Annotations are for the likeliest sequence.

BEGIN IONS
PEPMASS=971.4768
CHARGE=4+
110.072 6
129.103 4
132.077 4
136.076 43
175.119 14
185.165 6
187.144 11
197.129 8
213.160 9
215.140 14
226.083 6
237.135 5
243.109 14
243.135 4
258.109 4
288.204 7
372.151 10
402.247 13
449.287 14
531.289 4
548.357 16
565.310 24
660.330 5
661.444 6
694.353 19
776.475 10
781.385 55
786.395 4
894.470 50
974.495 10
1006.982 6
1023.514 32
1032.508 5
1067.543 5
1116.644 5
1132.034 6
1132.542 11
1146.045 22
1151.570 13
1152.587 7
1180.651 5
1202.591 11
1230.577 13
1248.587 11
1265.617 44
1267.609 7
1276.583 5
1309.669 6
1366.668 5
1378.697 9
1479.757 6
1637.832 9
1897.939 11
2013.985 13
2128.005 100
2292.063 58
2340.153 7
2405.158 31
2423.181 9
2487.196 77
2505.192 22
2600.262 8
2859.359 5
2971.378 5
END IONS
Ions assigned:
y1: 175.119
y2: 288.204
y3: 402.247
y4: 565.310
y5: 694.353
y6: 781.385
y7: 894.470
y8: 1023.514
y9: 1151.570
y10: 1265.617
y11: 1378.697
y12: 1479.757
b2: 213.160
b4: 449.287
b5: 548.357
b6: 661.444
b7: 776.475
b11: 1180.651
b15: 1637.832
b17: 1897.939
b18++: 1006.982
b19: 2128.005
b20++: 1146.045
b21++: 1202.591
b22: 2505.192
b24++: 1366.668
y10-NH3: 1248.587
b11-CH4SO: 1116.644
b21-CH4SO: 2340.153
b22-H2O: 2487.196
b23-H2O: 2600.262
a2: 185.165
int LT-CO: 187.144
int LT-H2O: 197.129
int LT: 215.140
int VH: 237.135
int NQ: 243.109
int LE: 243.135
int QE: 258.109
int NQE: 372.151
imm. H: 110.072
imm. Y: 136.076
Peptide matches: {"VIVHVIDM(ox)SGLEGRDPYDDYLTINQELSEYNLR": "99%"}
Mods: oxidation on M8; Formula: C170H264N44O58S; Monoisotopic mass: 3881.8782 Da; Precursor mass error: -0.0 ppm; Cleavages seen: 23 of 32; Protein: GTPase Obg (obg, P20964); Location: 239-271

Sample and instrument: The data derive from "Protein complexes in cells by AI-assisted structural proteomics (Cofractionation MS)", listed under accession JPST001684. The sample material stems from Bacillus subtilis subsp. subtilis str. 168. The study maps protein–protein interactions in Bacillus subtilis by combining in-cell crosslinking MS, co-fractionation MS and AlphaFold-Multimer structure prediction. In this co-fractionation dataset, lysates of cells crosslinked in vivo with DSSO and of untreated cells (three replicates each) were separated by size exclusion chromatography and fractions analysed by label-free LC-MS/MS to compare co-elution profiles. The peptides come from proteins digested with trypsin. Source instrument: Q Exactive.